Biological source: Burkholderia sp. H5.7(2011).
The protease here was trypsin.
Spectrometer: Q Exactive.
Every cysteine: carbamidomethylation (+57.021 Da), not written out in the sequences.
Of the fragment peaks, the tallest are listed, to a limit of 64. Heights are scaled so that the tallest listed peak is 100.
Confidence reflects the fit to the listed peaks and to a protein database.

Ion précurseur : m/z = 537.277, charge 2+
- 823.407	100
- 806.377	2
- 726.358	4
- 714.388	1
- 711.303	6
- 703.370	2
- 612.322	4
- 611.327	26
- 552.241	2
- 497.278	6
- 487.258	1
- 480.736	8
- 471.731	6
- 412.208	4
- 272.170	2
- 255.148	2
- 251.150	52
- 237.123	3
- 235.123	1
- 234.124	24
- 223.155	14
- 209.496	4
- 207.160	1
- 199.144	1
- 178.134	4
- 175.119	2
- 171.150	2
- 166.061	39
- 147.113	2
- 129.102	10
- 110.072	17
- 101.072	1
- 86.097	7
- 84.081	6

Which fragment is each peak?
imm L/I at 86.097; imm Q at 101.072; imm H at 110.072; y1 at 175.119; a2 at 223.155; b2 at 251.150; y2-NH3 at 255.148; y2 at 272.170; y7²⁺ at 412.208; y8-H2O²⁺ at 471.731; y8²⁺ at 480.736; y4 at 497.278; internal PDNPQ at 552.241; y5 at 611.327; y6 at 726.358; y7-NH3 at 806.377; y7 at 823.407

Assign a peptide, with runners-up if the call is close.
IHPDNPQPR
Estimated probability: 0.99
Runners-up: n/a